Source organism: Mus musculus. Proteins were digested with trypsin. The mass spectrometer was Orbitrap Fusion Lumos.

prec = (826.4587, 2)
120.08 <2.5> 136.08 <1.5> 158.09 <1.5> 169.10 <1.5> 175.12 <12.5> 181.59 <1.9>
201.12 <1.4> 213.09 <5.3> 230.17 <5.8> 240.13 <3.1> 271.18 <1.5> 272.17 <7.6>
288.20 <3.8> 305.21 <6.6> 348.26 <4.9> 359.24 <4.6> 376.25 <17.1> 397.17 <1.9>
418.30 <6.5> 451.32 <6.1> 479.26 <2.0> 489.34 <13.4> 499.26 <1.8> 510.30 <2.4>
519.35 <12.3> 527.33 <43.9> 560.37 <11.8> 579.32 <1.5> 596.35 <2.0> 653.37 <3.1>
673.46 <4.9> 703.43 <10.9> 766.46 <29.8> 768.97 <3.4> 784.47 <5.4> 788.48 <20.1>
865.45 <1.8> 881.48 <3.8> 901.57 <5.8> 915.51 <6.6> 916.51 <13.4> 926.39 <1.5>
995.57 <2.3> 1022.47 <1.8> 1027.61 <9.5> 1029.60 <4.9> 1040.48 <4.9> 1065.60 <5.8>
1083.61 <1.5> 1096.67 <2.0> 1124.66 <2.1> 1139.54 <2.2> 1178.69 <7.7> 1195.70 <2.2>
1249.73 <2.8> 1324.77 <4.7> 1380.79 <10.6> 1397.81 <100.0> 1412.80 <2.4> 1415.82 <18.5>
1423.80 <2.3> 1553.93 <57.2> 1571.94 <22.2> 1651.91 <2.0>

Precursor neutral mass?
The expression (m/z − 1.00728) × 2 evaluates to 1650.903 Da.

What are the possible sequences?
[TMTpro]-ALALDLGS[Phospho]PAALR
Chance of being right: 99%

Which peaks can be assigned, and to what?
{"y1-NH3": 158.09, "y1": 175.12, "internal PAA": 240.13, "y2-NH3": 271.18, "y2": 288.20, "cleaved tag": 305.21, "a1": 348.26, "y3": 359.24, "b1": 376.25, "b2": 489.34, "y5-NH3": 510.30, "y5": 527.33, "b3": 560.37, "y6-H3PO4": 596.35, "y7-H3PO4": 653.37, "b4": 673.46, "y8-H3PO4": 766.46, "b5": 788.48, "y9-H3PO4": 881.48, "b6": 901.57, "b8-H3PO4": 1027.61, "y11-H3PO4": 1065.60, "b9-H3PO4": 1124.66, "y12-H3PO4": 1178.69, "b10-H3PO4": 1195.70, "parent": 1651.91}

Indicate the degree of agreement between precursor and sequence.
The error is -0.1 ppm relative to the theoretical m/z of 826.4588.

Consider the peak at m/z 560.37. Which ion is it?
mz=560.37; ion=b3; description=the first 3 residues (ALA), charge 1+

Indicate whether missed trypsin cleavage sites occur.
No missed sites.

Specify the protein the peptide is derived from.
Rho guanine nucleotide exchange factor 40 (Arhgef40, Q3UPH7), residues 922 to 934.